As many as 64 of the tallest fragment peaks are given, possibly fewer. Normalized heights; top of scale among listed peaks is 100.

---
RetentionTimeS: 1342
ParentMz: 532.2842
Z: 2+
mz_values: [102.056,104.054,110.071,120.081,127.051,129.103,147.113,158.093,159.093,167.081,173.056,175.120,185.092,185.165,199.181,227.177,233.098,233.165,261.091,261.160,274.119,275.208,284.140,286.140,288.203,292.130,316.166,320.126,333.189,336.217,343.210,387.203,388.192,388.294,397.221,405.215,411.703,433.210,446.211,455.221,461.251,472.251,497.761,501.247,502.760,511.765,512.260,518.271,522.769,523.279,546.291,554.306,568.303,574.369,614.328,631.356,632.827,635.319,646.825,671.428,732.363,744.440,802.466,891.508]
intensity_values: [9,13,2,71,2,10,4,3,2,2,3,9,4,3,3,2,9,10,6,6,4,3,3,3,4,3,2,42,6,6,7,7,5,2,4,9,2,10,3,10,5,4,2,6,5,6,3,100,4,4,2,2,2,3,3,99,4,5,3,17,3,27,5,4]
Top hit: GDFLLGQGTR (prob. 99%)
Elemental formula: C46H74N14O15; Error: +7.6 ppm; Share of listed intensity explained: 69%; Backbone bonds with an ion: 7 of 9; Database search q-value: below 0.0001; Taxon: Acididesulfobacillus acetoxydans; Observed mass: 1062.554 Da
Fragment matches:
518.271 y5
631.356 y6
120.081 F immonium
320.126 b3
744.440 y7
433.210 b4
233.165 internal-FL-CO
405.215 a4
175.120 y1
333.189 y3
501.247 y5-NH3
261.160 internal-FL
461.251 y4
891.508 y8
523.279 precursor-H2O++
614.328 y6-NH3
173.056 b2
292.130 a3
199.181 internal-LL-CO
158.093 y1-NH3
316.166 y3-NH3
227.177 internal-LL
546.291 b5

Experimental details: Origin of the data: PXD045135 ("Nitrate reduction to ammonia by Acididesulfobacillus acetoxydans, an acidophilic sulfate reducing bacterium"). The sample was sourced from Acididesulfobacillus acetoxydans. The peptides come from proteins digested with trypsin. The spectra come from Orbitrap Exploris 480, and fragmentation was by HCD.